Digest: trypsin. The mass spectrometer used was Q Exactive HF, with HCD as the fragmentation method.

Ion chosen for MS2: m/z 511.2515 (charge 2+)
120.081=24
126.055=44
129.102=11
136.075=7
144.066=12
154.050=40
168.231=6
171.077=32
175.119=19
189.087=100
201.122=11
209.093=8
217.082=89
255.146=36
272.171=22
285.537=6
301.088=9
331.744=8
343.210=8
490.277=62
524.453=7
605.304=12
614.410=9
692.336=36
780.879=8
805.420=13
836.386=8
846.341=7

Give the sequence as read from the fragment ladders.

Precursor at m/z 511.2515 and 2+, hence neutral mass 1020.488 Da.

Start at 19.018 (water plus a proton) and follow the y series from the C-terminus:
y1 175.119: +156.101 = R
y2 272.171: +97.052 = P
y3 343.210: +71.039 = A
y4 490.277: +147.067 = F
y5 605.304: +115.027 = D
y6 692.336: +87.032 = S
y7 805.420: +113.084 = L/I
MH+ - last y ion: 216.08 = tentatively C + L/I, or D + T, or E + S, order unknown

These singly charged ions give only part of the sequence: [gap 216.08]LSDFAPR. Read L as L or I.

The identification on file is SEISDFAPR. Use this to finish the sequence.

SE accounts for the 216.08 gap (calc. 216.075).
The peptide's calculated mass is 1020.488 Da.

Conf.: confident, 99%
Interpreted peaks:
* 120.081 = imm. F
* 175.119 = y1
* 189.087 = a2
* 201.122 = internal IS
* 217.082 = b2
* 255.146 = y2-NH3
* 272.171 = y2
* 343.210 = y3
* 490.277 = y4
* 605.304 = y5
* 692.336 = y6
* 805.420 = y7